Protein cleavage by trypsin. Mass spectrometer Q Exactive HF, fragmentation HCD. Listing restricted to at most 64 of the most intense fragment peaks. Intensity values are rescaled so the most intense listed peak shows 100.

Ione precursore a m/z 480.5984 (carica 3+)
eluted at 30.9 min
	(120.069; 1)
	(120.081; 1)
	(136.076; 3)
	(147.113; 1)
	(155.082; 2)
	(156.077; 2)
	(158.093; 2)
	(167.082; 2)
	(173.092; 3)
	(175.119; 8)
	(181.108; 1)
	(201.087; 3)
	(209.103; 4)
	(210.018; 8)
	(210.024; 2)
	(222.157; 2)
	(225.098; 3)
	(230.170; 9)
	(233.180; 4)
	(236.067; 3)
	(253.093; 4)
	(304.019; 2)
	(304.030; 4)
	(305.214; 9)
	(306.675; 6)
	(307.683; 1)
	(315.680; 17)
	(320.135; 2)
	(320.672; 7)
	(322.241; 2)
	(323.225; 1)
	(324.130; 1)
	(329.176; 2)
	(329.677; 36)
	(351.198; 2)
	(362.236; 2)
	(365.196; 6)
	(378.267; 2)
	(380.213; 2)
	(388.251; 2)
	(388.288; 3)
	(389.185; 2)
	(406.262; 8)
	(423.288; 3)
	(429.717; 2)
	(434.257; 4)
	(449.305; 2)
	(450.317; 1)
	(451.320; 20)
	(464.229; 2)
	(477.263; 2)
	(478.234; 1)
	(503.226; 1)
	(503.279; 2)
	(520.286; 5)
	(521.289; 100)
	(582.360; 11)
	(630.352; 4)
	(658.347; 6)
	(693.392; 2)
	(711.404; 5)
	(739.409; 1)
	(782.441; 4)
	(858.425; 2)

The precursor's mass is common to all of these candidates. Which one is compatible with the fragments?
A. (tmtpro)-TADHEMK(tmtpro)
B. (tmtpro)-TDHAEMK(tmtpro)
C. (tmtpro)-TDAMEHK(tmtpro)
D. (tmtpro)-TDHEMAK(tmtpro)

B: (tmtpro)-TDHAEMK(tmtpro).

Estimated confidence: confident, 99%
Matched peaks:
b2	521.289
b3^2	329.677
y1	451.320
y2	582.360
tag ion	305.214
b1	406.262
b3-H2O^2	320.672
b4^2	365.196
b3	658.347
y3	711.404
y4	782.441
int. HA	209.103
int. DH	253.093
a3	630.352
int. AE-CO	173.092
int. DH-CO	225.098
int. AE	201.087
b2-H2O	503.279
b5^2	429.717
y3-H2O	693.392
b5	858.425
a1	378.267
int. HA-CO	181.108
int. DHA	324.130